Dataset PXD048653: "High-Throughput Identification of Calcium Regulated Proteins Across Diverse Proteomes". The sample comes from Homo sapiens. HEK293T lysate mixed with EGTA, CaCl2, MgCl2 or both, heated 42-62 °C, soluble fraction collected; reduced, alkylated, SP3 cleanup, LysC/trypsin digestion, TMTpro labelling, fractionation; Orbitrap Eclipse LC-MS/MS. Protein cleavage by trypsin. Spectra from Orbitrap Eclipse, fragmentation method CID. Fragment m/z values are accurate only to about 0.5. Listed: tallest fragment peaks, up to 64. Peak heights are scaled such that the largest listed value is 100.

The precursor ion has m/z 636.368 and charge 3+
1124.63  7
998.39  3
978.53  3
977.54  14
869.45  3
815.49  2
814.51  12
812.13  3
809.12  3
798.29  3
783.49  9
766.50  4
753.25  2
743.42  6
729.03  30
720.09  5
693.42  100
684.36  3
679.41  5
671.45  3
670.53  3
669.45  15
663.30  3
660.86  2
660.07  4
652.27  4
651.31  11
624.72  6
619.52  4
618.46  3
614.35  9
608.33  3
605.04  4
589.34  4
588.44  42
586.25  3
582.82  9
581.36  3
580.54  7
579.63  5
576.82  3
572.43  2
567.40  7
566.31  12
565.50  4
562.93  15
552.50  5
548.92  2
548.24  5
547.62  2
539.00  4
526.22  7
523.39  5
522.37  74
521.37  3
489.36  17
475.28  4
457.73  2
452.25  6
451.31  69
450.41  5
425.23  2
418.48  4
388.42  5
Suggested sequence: [TMTpro]-LGIPEYFNFAK[TMTpro]
Reliability: 99%
Explained intensity: 70%; Bonds covered: 8 of 10; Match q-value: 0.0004; Source protein: Acyl-coenzyme A synthetase ACSM3, mitochondrial (ACSM3, Q53FZ2); Position in protein: 52-62; Protein's organism: Homo sapiens
Peak labels: 451.31 [y1+] | 522.37 [y2+] | 669.45 [y3+] | 783.49 [y4+] | 475.28 [b2+] | 588.44 [b3+] | 814.51 [b5+] | 977.54 [b6+] | 489.36 [b6++] | 1124.63 [b7+] | 562.93 [b7++] | 693.42 [b9++] | 729.03 [b10++] | 766.50 [y4-NH3+] | 651.31 [y8-H2O++ or y3-H2O+] | 452.25 [y1+ 13C] | 523.39 [y2+ 13C] | 589.34 [b3+ 13C] | 670.53 [y3+ 13C] | 815.49 [b5+ 13C] | 978.53 [b6+ 13C]